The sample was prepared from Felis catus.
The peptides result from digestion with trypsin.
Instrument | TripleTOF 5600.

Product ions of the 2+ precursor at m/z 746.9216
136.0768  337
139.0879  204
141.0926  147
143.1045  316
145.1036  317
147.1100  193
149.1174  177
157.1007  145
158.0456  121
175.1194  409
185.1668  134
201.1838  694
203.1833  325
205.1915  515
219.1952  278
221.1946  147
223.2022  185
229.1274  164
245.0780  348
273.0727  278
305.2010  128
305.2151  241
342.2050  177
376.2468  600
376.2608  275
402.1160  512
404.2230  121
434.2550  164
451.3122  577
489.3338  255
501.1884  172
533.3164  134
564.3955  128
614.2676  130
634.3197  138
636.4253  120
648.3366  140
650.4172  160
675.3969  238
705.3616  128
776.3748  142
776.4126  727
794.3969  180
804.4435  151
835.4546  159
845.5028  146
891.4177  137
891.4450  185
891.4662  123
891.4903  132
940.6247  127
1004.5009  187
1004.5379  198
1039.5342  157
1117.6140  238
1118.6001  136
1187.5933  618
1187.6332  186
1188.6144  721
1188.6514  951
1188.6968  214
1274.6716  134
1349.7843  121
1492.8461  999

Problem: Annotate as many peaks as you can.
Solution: [(175.1194, "y1"), (229.1274, "y2-NH3"), (305.2151, "intact tag"), (376.2468, "b1"), (404.2230, "y4"), (489.3338, "b2"), (776.4126, "y7"), (845.5028, "b5"), (891.4450, "y8"), (1004.5009, "y9"), (1117.6140, "y10"), (1492.8461, "parent")]

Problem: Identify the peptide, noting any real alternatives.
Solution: [iTRAQ8plex]-ALLDQLMGTAR (prob. 0.99)

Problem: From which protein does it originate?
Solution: LUC7 like (LUC7L, A0ABI7WJA3), residues 9 to 19.

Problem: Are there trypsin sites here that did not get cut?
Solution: There are none.